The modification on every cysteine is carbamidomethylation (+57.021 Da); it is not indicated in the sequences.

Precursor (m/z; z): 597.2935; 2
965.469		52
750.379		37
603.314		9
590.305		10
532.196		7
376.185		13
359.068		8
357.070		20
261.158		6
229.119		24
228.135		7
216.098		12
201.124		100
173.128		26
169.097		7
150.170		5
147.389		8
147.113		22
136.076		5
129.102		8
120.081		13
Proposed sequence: DLSQFNIDNK [99%]
Elemental formula: C51H80N14O19 | Monoisotopic mass: 1192.5724 Da | Error: +0.0 ppm | Explained intensity: 76% | Bonds covered: 6 of 9 | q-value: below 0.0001 | Stretches of unproven order: D1-L2, S3-Q4, N6-I7
Identified fragments: 201.124 [a2], 965.469 [y8], 750.379 [y6], 229.119 [b2], 147.113 [y1], 120.081 [imm F], 376.185 [y3], 216.098 [SQ internal], 603.314 [y5], 129.102 [y1-H2O], 228.135 [NI internal], 261.158 [y2]

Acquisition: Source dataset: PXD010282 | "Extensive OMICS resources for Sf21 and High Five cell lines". The study covers Spodoptera frugiperda and Trichoplusia ni. Sample details: strain: High Five; material: cells; extract: tryptic peptides, high pH reversed-phase prefractionated; method: MaxQuant Andromeda peak list, HCD FTMS. Peptides were generated by digestion with trypsin. Where isotope peaks gave a fragment's charge, it was converted to its singly charged m/z.